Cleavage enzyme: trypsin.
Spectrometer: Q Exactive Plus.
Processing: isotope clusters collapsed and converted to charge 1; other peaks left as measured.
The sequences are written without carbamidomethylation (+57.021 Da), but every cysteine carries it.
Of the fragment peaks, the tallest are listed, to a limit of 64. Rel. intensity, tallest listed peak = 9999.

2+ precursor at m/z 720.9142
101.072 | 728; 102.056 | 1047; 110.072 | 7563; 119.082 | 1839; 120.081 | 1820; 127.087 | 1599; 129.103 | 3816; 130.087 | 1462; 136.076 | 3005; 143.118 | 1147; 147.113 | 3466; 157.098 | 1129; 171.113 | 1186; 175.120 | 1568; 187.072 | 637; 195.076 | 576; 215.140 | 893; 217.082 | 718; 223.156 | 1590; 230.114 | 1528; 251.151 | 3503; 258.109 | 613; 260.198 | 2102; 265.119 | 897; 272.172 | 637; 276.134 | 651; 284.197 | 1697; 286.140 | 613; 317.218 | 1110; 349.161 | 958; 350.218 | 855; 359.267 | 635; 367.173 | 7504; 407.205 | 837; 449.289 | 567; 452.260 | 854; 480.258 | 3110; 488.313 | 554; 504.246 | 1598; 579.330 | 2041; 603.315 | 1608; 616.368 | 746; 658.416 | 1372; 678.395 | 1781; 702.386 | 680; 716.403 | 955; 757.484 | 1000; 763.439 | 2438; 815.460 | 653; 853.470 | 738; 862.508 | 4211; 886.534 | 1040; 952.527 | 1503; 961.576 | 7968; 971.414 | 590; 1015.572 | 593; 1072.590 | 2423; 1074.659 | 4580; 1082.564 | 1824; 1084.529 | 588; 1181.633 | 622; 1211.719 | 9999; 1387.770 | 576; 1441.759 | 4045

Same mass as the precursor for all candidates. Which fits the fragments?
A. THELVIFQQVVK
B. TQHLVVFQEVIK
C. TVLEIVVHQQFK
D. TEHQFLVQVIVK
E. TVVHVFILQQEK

B. Matched b and y ions stand at 1 for A, 17 for B, 1 for C, 3 for D and 1 for E.

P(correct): 99%
Assignments:
101.072 immonium Q
102.056 immonium E
110.072 immonium H
120.081 immonium F
129.103 y_1-H2O
130.087 y_1-NH3
147.113 y_1
223.156 int. HL-CO
230.114 b_2
251.151 int. HL
258.109 int. QE
260.198 y_2
276.134 int. FQ
349.161 b_3-H2O
350.218 int. HLV
359.267 y_3
367.173 b_3
449.289 int. HLVV
452.260 a_4
480.258 b_4
488.313 y_4
504.246 int. VFQE
579.330 b_5
616.368 y_5
678.395 b_6
763.439 y_6
862.508 y_7
961.576 y_8
1074.659 y_9
1082.564 b_9
1181.633 b_10
1211.719 y_10